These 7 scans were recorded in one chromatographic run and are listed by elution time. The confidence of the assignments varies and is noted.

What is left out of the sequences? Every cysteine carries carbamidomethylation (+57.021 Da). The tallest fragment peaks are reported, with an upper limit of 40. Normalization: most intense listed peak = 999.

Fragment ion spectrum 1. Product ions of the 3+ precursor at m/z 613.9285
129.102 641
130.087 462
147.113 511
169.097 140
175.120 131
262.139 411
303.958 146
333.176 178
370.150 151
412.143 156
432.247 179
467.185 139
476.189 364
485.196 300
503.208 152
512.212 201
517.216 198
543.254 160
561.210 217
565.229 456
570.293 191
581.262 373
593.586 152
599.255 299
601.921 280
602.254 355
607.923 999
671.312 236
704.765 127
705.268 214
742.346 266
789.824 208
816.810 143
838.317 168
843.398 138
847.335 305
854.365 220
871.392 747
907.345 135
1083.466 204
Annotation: 147.113 y1 +K; 262.139 y2 +D; 333.176 y3 +A; 432.247 y4 +V; 599.255 y5 +E[Cation:K]; 485.196 y9 2+; 543.254 b4; 671.312 b5 +Q; 742.346 b6 +A; 871.392 b7 +E; 1083.466 b9 +PD; 704.765 b12 2+ +GTE[Cation:K]; 789.824 b14 2+ +VA; 847.335 b15 2+ +D; 129.102 y1-H2O; 130.087 y1-NH3; 370.150 y7-H2O 2+; 476.189 y9-H2O 2+; 705.268 y13-NH3 2+; 854.365 b7-NH3; 838.317 b15-H2O 2+; 843.398 a7; 607.923 precursor-H2O 3+
Sequence: QREEQAEPDGTEVADK and a potassium ion in place of a proton (+37.956 Da), position not fixed by the fragments
Estimated probability: 0.90

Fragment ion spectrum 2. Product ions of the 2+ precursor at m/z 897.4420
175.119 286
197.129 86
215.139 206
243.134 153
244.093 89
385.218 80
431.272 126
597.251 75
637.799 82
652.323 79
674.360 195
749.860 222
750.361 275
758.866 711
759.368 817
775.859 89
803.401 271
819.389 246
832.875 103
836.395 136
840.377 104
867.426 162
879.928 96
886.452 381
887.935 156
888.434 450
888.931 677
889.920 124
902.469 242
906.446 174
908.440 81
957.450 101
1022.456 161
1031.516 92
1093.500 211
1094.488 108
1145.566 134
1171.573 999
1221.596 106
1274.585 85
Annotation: no assignments
Sequence: no confident match

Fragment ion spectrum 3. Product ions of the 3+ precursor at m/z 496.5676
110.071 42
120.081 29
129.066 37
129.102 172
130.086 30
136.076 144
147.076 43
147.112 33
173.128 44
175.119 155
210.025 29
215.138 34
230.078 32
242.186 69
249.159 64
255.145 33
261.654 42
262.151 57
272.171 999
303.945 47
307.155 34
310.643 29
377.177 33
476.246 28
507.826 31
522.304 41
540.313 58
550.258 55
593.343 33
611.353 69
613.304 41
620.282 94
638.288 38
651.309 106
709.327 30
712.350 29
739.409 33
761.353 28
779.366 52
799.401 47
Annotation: 175.119 y1 +R; 272.171 y2 +P; 550.258 y4 +YD; 651.309 y5 +T; 779.366 y6 +Q; 242.186 b2 +KI; 638.288 b5 +S[Phospho]QT; 709.327 b6 +A; 255.145 y2-NH3; 761.353 y6-H2O; 540.313 b5-H3PO4; 620.282 b5-H2O; 310.643 b5-H2O 2+; 611.353 b6-H3PO4; 739.409 b7-H3PO4; 136.076 imm(Y)
Sequence: KIS[Phospho]QTAQTYDPR
Estimated probability: 0.98

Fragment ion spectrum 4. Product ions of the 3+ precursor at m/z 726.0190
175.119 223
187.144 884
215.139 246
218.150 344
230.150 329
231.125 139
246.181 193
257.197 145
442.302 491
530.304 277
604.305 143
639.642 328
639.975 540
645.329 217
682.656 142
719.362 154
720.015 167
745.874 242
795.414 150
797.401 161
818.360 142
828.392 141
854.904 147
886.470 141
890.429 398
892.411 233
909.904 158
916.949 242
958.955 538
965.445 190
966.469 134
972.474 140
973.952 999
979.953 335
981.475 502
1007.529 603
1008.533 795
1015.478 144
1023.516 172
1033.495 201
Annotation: 218.150 y2 +AK; 892.411 y15 2+; 973.952 y16 2+ +Y; 230.150 b2 +TK; 979.953 b16 2+; 1015.478 b17 2+ +A; 965.445 y16-NH3 2+; 720.015 precursor-H2O 3+
Sequence: TKYETDAIQRTEELEEAK with a sodium ion in place of a proton (+21.982 Da); the site is not settled
Estimated probability: 0.40
Competing matches: something else, probability 0.60

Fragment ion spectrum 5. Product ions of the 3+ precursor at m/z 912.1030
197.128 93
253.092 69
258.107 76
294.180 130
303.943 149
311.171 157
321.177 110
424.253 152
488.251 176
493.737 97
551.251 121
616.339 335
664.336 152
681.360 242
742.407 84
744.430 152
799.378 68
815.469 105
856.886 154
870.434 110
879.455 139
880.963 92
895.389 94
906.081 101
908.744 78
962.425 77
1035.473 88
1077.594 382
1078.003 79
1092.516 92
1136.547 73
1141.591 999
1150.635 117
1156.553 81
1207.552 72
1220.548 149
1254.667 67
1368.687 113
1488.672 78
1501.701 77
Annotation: 294.180 y2 +FK; 1136.547 y9; 1501.701 y12 +SMF; 321.177 b6 2+; 493.737 b10 2+; 799.378 b15 2+; 856.886 b16 2+ +D; 1035.473 b19 2+ +QTQ; 1220.548 b22 2+ +IQE; 962.425 b18-H2O 2+; 906.081 precursor-NH3 3+
Sequence: RRAGAEGSSNVFSMFDQTQIQEFK with an M+1 precursor
Estimated probability: 0.85
Competing matches: something else, probability 0.15

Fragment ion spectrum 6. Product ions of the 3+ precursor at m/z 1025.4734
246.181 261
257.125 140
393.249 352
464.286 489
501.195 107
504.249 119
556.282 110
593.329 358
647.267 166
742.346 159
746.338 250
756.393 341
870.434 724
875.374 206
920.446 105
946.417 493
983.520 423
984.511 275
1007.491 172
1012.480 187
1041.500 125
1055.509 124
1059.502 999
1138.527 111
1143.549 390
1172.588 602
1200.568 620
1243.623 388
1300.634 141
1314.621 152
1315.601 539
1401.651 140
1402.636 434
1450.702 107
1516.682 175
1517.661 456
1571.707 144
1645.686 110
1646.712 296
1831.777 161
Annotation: 246.181 y2 +VK; 393.249 y3 +F; 464.286 y4 +A; 593.329 y5 +E; 756.393 y6 +Y; 870.434 y7 +N; 983.520 y8 +I; 1143.549 y9 +C; 1200.568 y10 +G; 1315.601 y11 +N[Deamidated]; 1402.636 y12 +S; 1517.661 y13 +D; 1646.712 y14 +E; 1831.777 y16 +GQ; 647.267 b5; 746.338 b6 +V; 875.374 b7 +E; 946.417 b8 +A; 1059.502 b9 +L; 1172.588 b10 +L; 1243.623 b11 +A; 1300.634 b12 +G; 501.195 b4-NH3; 1041.500 b9-H2O; 257.125 AGQ internal
Sequence: MKEEEVEALLAGQEDSN[Deamidated]GCINYEAFVK
Estimated probability: 0.85
Competing matches: something else, probability 0.15

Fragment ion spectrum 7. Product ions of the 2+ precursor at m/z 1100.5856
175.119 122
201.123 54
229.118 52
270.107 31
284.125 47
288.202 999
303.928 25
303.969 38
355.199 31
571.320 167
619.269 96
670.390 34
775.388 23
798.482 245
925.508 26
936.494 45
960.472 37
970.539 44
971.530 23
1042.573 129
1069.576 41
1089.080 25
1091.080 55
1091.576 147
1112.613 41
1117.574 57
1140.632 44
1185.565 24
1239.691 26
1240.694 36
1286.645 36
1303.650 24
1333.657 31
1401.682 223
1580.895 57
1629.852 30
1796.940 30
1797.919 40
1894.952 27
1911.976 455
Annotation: no assignments
Sequence: unknown

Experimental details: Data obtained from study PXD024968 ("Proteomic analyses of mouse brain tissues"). Biological source: Mus musculus. Digestion was done with trypsin. The measurements used Q Exactive HF as the mass spectrometer and HCD for fragmentation.